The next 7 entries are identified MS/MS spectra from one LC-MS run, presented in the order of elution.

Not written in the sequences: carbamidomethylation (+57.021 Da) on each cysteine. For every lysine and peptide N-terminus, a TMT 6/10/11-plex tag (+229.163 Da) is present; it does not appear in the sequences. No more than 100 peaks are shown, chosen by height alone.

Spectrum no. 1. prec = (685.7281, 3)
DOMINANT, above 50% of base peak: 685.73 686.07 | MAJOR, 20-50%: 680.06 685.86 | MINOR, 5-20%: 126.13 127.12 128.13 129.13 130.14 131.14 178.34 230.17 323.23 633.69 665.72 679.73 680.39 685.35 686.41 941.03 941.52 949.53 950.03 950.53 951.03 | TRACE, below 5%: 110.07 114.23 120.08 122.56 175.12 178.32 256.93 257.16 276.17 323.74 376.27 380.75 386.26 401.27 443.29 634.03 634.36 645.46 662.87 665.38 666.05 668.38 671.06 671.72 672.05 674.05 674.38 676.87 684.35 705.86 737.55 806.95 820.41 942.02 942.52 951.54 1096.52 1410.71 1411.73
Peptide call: GRPISHSTTEDLKR (90%)
Assigned peaks: 175.12 y1; 645.46 y3; 323.23 y3²⁺; 380.75 y4²⁺; 806.95 y12²⁺; 443.29 b2; 1410.71 b11; 705.86 b11²⁺; 941.03 b13²⁺; 679.73 parent-H2O³⁺; 680.06 parent-NH3³⁺; 685.73 parent³⁺; 110.07 immonium H; 230.17 cleaved tag; 126.13 reporter ion; 127.12 reporter ion; 128.13 reporter ion; 129.13 reporter ion; 130.14 reporter ion; 131.14 reporter ion; 323.74 y3²⁺ 13C; 680.39 parent-NH3³⁺ 13C; 686.07 parent³⁺ 13C

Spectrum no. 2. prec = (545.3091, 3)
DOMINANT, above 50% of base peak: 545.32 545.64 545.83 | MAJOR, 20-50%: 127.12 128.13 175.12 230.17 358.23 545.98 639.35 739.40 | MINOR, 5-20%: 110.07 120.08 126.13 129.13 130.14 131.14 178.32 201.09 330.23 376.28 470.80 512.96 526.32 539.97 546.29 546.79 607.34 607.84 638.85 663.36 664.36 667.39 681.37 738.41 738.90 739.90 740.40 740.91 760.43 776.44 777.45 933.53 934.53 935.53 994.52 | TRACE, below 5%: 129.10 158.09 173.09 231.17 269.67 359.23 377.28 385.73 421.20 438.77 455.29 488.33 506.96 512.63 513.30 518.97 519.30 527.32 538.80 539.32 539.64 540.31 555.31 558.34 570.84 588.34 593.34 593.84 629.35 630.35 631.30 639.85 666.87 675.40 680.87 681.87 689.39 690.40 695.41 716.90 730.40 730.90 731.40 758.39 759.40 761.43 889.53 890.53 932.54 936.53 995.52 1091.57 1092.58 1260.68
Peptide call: QPAPPREAHFVR (99%)
Assigned peaks: 175.12 y1; 629.35 y5; 758.39 y6; 638.85 y11²⁺; 358.23 b1; 455.29 b2; 526.32 b3; 438.77 b6²⁺; 538.80 b8²⁺; 607.34 b9²⁺; 680.87 b10²⁺; 730.40 b11²⁺; 158.09 y1-NH3; 994.52 y8-NH3; 1091.57 y9-NH3; 330.23 a1; 519.30 PAPPR internal; 110.07 immonium H; 120.08 immonium F; 230.17 cleaved tag; 126.13 reporter ion; 127.12 reporter ion; 128.13 reporter ion; 129.13 reporter ion; 130.14 reporter ion; 131.14 reporter ion; 231.17 cleaved tag 13C; 359.23 b1 13C; 527.32 b3 13C; 607.84 b9²⁺ 13C; 730.90 b11²⁺ 13C; 731.40 b11²⁺ 13C2; 759.40 y6 13C; 995.52 y8-NH3 13C; 1092.58 y9-NH3 13C

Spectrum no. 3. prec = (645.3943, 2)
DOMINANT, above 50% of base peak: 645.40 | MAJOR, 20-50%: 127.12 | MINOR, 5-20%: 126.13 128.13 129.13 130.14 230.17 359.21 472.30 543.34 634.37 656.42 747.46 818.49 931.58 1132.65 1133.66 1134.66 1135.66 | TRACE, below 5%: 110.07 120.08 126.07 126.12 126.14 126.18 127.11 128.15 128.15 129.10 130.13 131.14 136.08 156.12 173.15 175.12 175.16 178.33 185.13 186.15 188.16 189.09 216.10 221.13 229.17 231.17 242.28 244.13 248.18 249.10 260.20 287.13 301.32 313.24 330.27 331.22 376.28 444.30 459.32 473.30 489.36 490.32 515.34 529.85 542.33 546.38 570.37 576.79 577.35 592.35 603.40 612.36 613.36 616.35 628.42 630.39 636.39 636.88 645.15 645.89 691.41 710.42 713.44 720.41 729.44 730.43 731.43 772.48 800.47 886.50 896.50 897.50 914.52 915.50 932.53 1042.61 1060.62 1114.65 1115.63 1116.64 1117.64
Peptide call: ELALGSNK (99%)
Assigned peaks: 376.28 y1; 490.32 y2; 577.35 y3; 634.37 y4; 747.46 y5; 818.49 y6; 931.58 y7; 359.21 b1; 472.30 b2; 543.34 b3; 656.42 b4; 713.44 b5; 800.47 b6; 914.52 b7; 729.44 y5-H2O; 730.43 y5-NH3; 896.50 b7-H2O; 331.22 a1; 444.30 a2; 515.34 a3; 628.42 a4; 772.48 a6; 636.39 parent-H2O²⁺; 645.40 parent²⁺; 185.13 LA internal; 230.17 cleaved tag; 126.12 reporter ion; 126.13 reporter ion; 127.12 reporter ion; 128.13 reporter ion; 129.13 reporter ion; 130.13 reporter ion; 130.14 reporter ion; 131.14 reporter ion; 231.17 cleaved tag 13C; 473.30 b2 13C; 645.89 parent²⁺ 13C

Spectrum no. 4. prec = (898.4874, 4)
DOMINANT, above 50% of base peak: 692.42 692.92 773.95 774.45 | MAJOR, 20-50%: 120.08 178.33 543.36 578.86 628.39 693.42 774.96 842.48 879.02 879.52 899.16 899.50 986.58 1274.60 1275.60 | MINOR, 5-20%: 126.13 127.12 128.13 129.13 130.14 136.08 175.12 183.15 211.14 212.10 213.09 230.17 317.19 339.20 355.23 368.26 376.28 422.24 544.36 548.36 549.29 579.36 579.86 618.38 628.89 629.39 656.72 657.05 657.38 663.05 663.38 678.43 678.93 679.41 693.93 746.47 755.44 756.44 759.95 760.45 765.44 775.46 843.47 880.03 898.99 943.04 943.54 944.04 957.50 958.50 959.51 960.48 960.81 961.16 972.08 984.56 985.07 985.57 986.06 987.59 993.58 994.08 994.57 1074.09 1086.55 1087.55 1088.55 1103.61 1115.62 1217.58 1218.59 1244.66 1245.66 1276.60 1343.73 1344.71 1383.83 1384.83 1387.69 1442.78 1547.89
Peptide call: QLKEAQVQYPLQTFAIGMEDSPDLLAAR (99%)
Assigned peaks: 175.12 y1; 317.19 y3; 543.36 y5; 755.44 y7; 842.48 y8; 957.50 y9; 1086.55 y10; 1217.58 y11; 1274.60 y12; 1387.69 y13; 578.86 b6²⁺; 628.39 b7²⁺; 1383.83 b8; 692.42 b8²⁺; 773.95 b9²⁺; 879.02 b11²⁺; 943.04 b12²⁺; 993.58 b13²⁺; 765.44 b9-NH3²⁺; 984.56 b13-H2O²⁺; 985.07 b13-NH3²⁺; 183.15 PL-CO internal; 211.14 PL internal; 213.09 PD internal; 339.20 PLQ internal; 120.08 immonium F; 136.08 immonium Y; 230.17 cleaved tag; 126.13 reporter ion; 127.12 reporter ion; 128.13 reporter ion; 129.13 reporter ion; 130.14 reporter ion; 544.36 y5 13C; 579.36 b6²⁺ 13C; 579.86 b6²⁺ 13C2; 628.89 b7²⁺ 13C; 629.39 b7²⁺ 13C2; 692.92 b8²⁺ 13C; 693.42 b8²⁺ 13C2; 693.93 b8²⁺ 13C3; 756.44 y7 13C; 774.45 b9²⁺ 13C; 774.96 b9²⁺ 13C2; 775.46 b9²⁺ 13C3; 843.47 y8 13C; 879.52 b11²⁺ 13C; 880.03 b11²⁺ 13C2; 943.54 b12²⁺ 13C; 944.04 b12²⁺ 13C2; 958.50 y9 13C; 959.51 y9 13C2; 985.57 b13-NH3²⁺ 13C; 986.06 b13-NH3²⁺ 13C2; 994.08 b13²⁺ 13C; 994.57 b13²⁺ 13C2; 1087.55 y10 13C; 1088.55 y10 13C2; 1218.59 y11 13C; 1275.60 y12 13C; 1276.60 y12 13C2; 1384.83 b8 13C

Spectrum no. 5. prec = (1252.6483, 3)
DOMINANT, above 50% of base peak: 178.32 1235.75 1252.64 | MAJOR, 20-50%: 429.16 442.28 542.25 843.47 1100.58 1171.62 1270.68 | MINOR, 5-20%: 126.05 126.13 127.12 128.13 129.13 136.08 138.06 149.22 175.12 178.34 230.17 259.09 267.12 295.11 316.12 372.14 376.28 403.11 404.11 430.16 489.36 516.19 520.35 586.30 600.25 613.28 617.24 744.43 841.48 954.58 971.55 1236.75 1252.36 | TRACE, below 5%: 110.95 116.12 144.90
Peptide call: AVENTVQEAVGQDEAVYMEEVPLALTAQVPGLR (90%)
Assigned peaks: 175.12 y1; 442.28 y4; 841.48 y8; 954.58 y9; 1235.75 y12; 843.47 b6; 971.55 b7; 1100.58 b8; 1171.62 b9; 1270.68 b10; 1252.64 parent³⁺; 259.09 EE internal; 316.12 DEA internal; 136.08 immonium Y; 230.17 cleaved tag; 126.13 reporter ion; 127.12 reporter ion; 128.13 reporter ion; 129.13 reporter ion; 1236.75 y12 13C

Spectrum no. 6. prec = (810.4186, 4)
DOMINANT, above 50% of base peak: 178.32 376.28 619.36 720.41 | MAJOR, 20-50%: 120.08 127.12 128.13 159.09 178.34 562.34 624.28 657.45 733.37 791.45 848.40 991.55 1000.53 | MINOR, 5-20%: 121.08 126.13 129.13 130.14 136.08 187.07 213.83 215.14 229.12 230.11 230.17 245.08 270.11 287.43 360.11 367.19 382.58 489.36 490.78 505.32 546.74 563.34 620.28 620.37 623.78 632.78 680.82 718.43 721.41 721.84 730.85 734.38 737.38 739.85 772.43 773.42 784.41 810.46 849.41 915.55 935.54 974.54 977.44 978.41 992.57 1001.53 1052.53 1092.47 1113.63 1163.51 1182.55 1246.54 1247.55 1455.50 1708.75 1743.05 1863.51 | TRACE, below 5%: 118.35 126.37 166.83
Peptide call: M[Oxidation]QDLDEDATLTQLATAWVSLATGGEK (90%)
Assigned peaks: 376.28 y1; 505.32 y2; 562.34 y3; 619.36 y4; 720.41 y5; 791.45 y6; 991.55 y8; 733.37 b4; 848.40 b5; 977.44 b6; 1092.47 b7; 1163.51 b8; 974.54 y8-NH3; 1246.54 b9-H2O; 187.07 DA internal; 215.14 TL internal; 229.12 DL internal; 230.11 TQ internal; 245.08 DE internal; 159.09 immonium W; 230.17 cleaved tag; 126.13 reporter ion; 127.12 reporter ion; 128.13 reporter ion; 129.13 reporter ion; 130.14 reporter ion; 563.34 y3 13C; 721.41 y5 13C; 734.38 b4 13C; 849.41 b5 13C; 992.57 y8 13C

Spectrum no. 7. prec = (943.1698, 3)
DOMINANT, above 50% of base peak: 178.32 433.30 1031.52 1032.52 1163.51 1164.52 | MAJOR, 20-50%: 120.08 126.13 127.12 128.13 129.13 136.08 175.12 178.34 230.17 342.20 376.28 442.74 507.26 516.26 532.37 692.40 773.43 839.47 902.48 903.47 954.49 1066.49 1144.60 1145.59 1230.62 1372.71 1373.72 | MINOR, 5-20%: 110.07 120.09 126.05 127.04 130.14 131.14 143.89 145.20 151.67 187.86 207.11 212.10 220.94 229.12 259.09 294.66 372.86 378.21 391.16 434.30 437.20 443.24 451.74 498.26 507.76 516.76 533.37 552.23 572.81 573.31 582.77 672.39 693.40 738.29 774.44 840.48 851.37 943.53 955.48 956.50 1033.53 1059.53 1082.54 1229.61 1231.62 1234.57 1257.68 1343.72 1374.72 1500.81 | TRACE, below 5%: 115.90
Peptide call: LTGGGGTEEILDIIFQDFCVGK (99%)
Assigned peaks: 376.28 y1; 433.30 y2; 532.37 y3; 692.40 y4; 839.47 y5; 954.49 y6; 1082.54 y7; 1229.61 y8; 672.39 b6; 773.43 b7; 902.48 b8; 1031.52 b9; 1144.60 b10; 1257.68 b11; 1372.71 b12; 229.12 LD internal; 259.09 EE internal; 342.20 ILD internal; 391.16 FQD internal; 120.08 immonium F; 230.17 cleaved tag; 126.13 reporter ion; 127.12 reporter ion; 128.13 reporter ion; 129.13 reporter ion; 130.14 reporter ion; 131.14 reporter ion; 434.30 y2 13C; 533.37 y3 13C; 693.40 y4 13C; 1032.52 b9 13C; 1033.53 b9 13C2; 1373.72 b12 13C; 1374.72 b12 13C2

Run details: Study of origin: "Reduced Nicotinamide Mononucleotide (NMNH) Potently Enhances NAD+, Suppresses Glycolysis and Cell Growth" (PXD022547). Organism of origin: Homo sapiens. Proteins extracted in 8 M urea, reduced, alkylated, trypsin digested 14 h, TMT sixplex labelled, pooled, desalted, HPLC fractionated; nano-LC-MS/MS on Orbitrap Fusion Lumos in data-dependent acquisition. Conditions of this sample: material: cultured cells. Digestion protease: trypsin. The instrument in this experiment was Orbitrap Fusion Lumos; ions were fragmented by HCD.